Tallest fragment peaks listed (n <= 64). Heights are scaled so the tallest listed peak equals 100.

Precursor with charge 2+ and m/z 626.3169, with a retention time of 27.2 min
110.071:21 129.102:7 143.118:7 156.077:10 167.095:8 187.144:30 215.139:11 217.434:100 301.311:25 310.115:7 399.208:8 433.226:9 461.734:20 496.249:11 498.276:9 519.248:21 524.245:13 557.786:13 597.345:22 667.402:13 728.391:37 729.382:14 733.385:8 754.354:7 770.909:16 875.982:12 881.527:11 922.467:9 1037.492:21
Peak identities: 156.077 -> y1 +H, 399.208 -> y3 +RS, 498.276 -> y4 +V, 597.345 -> y5 +V, 728.391 -> y6 +M, 433.226 -> y7(2+) +H, 922.467 -> y8 +G, 461.734 -> y8(2+), 1037.492 -> y9 +D, 519.248 -> y9(2+), 215.139 -> b2 +TL, 524.245 -> b5 +DGH, 754.354 -> b7 +MV, 187.144 -> a2, 496.249 -> a5, 310.115 -> internal DGH, 110.071 -> imm. H
Proposed sequence: TLDGHMVVRSH
Confidence: 99%
Modifications: none; Elemental formula: C52H86N18O16S; Source protein: Neural cell adhesion molecule 1 (Ncam1, P13595); Position in protein: 355-365; Organism: Mus musculus; Peptide ends: one end was not made by the enzyme; Order taken from the database: T1-L2, R9-S10

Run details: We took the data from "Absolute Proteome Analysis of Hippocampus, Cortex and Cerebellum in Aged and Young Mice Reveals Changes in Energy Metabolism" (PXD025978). Taxon: Mus musculus. Sample conditions: strain: C57BL/10J; extract: SDS lysate, MED FASP LysC and trypsin digest. The digestion used trypsin. Instrument: Q Exactive HF, HCD.